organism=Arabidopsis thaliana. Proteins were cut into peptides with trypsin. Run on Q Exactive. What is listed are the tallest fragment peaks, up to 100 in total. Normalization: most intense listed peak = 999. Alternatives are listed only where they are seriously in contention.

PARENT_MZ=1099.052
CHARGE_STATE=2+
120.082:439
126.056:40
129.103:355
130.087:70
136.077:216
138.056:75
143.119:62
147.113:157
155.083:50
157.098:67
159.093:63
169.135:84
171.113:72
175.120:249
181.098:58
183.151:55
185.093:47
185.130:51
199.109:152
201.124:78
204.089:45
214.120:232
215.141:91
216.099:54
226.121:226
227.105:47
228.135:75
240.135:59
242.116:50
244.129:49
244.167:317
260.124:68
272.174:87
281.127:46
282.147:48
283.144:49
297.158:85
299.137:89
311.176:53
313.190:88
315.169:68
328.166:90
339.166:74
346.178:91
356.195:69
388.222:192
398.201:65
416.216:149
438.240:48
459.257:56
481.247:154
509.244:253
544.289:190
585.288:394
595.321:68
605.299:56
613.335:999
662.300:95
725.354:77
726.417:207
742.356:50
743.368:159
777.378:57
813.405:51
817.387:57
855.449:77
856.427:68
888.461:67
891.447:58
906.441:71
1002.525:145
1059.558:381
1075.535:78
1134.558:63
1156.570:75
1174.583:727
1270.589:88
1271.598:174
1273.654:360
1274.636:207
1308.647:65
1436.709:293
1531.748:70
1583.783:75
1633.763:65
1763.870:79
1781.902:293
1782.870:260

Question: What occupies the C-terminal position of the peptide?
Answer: Lysine (K).

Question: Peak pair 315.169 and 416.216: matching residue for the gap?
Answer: The match is threonine (T): gap 101.047, residue mass 101.048.

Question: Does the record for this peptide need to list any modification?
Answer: Yes: deamidation on N11.

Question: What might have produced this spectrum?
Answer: GVSATPTFYVN[+0.9840]GFELPGAGSPK
Confidence: firm

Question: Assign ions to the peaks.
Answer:
ion	m/z
y1+	147.11
y2+	244.17
y4+	388.22
y5+	459.26
y7+	613.34
y8+	726.42
y9+	855.45
y10+	1002.53
y11+	1059.56
y12+	1174.58
y13+	1273.65
y14+	1436.71
y15+	1583.78
y17+	1781.90
y17++	891.45
b2+	157.10
b3+	244.13
b4+	315.17
b5+	416.22
y1-NH3+	130.09
y3-H2O+	313.19
y7-H2O+	595.32
y12-H2O+	1156.57
y17-H2O+	1763.87
b3-H2O+	226.12
b4-H2O+	297.16
b5-H2O+	398.20
b8-H2O+	743.37
b9-H2O+	906.44
a2+	129.10
int PG	155.08
int TP-CO	171.11
int TP-H2O	181.10
int SP	185.09
int TP	199.11
int AGS	216.10
int GSP	242.12
int SAT	260.12
int PGAG	283.14
int PTF-H2O	328.17
int PTF	346.18
int PTFY	509.24
immonium F	120.08
immonium Y	136.08